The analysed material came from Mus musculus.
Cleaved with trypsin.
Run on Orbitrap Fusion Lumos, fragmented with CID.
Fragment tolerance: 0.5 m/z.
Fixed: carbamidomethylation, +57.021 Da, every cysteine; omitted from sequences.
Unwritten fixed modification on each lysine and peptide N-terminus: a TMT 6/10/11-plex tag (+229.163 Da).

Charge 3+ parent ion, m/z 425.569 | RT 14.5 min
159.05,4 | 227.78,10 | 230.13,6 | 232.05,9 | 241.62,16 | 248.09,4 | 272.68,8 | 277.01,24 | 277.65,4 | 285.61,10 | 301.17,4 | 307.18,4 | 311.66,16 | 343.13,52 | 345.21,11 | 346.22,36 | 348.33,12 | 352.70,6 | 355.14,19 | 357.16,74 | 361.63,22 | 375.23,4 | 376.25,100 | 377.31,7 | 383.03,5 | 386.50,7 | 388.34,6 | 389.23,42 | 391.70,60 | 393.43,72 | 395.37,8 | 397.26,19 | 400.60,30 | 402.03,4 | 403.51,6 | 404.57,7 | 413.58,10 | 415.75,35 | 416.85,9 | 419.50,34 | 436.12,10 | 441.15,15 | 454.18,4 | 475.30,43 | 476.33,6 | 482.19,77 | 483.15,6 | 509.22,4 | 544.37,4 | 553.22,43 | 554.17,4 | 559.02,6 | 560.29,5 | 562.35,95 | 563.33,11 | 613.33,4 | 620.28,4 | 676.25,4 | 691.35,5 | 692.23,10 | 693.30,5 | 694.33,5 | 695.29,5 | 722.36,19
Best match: DHACSVK
Match probability: 99%
Other contenders: -
Mods: only the fixed ones
Elemental formula: C48[13C]8H93N13[15N]2O16S
Cleavages seen: 6 of 6
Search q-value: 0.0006
Protein match: Prostacyclin synthase (Ptgis, O35074)
Location: 229-235
Species: Mus musculus
Order taken from the database: none
Marked peaks:
| m/z | ion |
|---|---|
| 376.25 | y1 |
| 475.30 | y2 |
| 562.35 | y3 |
| 722.36 | y4 |
| 361.63 | y4(2+) |
| 397.26 | y5(2+) |
| 345.21 | b1 |
| 482.19 | b2 |
| 241.62 | b2(2+) |
| 553.22 | b3 |
| 277.01 | b3(2+) |
| 357.16 | b4(2+) |
| 400.60 | b5(2+) |
| 544.37 | y3-H2O |
| 348.33 | b4-H2O(2+) |
| 391.70 | b5-H2O(2+) |
| 441.15 | b6-H2O(2+) |
| 454.18 | a2 |
| 419.50 | precursor-H2O(3+) |
| 377.31 | y1+i |
| 476.33 | y2+i |
| 483.15 | b2+i |
| 554.17 | b3+i |
| 563.33 | y3+i |